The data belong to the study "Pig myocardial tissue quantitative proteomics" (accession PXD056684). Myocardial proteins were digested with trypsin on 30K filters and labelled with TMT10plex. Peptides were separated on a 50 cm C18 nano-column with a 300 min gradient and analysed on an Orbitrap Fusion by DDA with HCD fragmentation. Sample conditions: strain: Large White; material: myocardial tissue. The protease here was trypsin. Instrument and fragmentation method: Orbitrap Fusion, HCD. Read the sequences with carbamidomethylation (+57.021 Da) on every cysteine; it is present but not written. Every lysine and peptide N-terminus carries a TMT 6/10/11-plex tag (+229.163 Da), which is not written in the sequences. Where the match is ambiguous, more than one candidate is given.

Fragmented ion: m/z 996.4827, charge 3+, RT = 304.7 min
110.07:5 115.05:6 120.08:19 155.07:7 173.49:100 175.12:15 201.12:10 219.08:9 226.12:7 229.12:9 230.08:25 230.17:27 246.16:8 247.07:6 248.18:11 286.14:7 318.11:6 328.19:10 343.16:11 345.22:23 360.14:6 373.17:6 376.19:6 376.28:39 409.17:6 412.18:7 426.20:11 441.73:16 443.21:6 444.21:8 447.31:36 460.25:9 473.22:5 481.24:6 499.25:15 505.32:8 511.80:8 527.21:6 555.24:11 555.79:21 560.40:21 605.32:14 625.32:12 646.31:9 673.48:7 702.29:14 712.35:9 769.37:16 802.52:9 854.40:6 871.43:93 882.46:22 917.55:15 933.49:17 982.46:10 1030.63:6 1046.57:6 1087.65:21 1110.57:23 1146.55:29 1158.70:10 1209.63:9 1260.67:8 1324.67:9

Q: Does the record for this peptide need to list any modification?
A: Yes. Mods: oxidation on M1.

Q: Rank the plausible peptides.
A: M[+15.9949]FTSGIDLVDMASDIFQPQGEDVAR
Reliability: confident

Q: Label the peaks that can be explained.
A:
871.43  y8
1146.55  y10
230.17  tag ion
1110.57  b8
345.22  y3
882.46  b6
120.08  immonium F
933.49  b7-CH4SO
769.37  b5
175.12  y1
625.32  b3
982.46  y9-NH3
328.19  internal-DLV
460.25  y4
712.35  b4
1324.67  b10
646.31  y6
1209.63  b9
246.16  y2
1260.67  b10-CH4SO
286.14  internal-GID
412.18  internal-PQGE
1046.57  b8-CH4SO
854.40  y8-NH3
443.21  internal-DLVD
376.19  internal-DIF
373.17  internal-SGID
318.11  internal-DMA
527.21  internal-PQGED

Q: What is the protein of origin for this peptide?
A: Delta(3,5)-Delta(2,4)-dienoyl-CoA isomerase, mitochondrial (A0A8D1XL17), residues 154 to 178 (not unique: other genes encoding it, 3).